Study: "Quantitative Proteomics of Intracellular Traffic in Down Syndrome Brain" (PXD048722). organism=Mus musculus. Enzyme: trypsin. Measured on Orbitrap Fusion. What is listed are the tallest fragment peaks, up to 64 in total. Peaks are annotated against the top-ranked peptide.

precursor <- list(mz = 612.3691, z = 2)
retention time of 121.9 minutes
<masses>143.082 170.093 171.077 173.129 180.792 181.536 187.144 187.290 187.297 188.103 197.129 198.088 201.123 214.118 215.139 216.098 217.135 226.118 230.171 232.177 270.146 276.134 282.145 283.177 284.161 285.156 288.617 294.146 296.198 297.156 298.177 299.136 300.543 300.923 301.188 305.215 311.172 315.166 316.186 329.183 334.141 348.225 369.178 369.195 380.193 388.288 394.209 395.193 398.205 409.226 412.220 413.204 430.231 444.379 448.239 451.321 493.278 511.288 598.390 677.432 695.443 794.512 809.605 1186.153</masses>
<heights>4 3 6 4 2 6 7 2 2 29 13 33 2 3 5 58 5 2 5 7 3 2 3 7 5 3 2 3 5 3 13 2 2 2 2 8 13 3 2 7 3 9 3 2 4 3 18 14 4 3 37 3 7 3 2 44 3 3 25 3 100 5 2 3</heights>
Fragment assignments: y1 (451.321), y2 (598.390), y3 (695.443), y4 (794.512), b2 (216.098), b3 (329.183), b4 (430.231), y3-H2O (677.432), b2-H2O (198.088), b3-H2O (311.172), b4-H2O (412.220), b4-NH3 (413.204), b5-H2O (511.288), a2 (188.103), a3 (301.188), TV-CO internal (173.129), TI-CO internal (187.144), VP internal (197.129), TV internal (201.123), TI internal (215.139), TVP internal (298.177), TIT internal (316.186), intact tag (305.215)
Possible identities:
* NTITVPFK(tmtpro) (prob. 0.99)
Modified residues: a TMTpro tag on K8
Elemental formula: C51[13C]7H95N11[15N]2O15
Theoretical neutral mass: 1222.7246 Da
Bond coverage: 6 of 7
Protein match: Purine-rich element-binding protein gamma (Purg, Q8R4E6)
Organism: Mus musculus
Precursor neutral mass: 1222.724 Da
Order taken from the database: N1-T2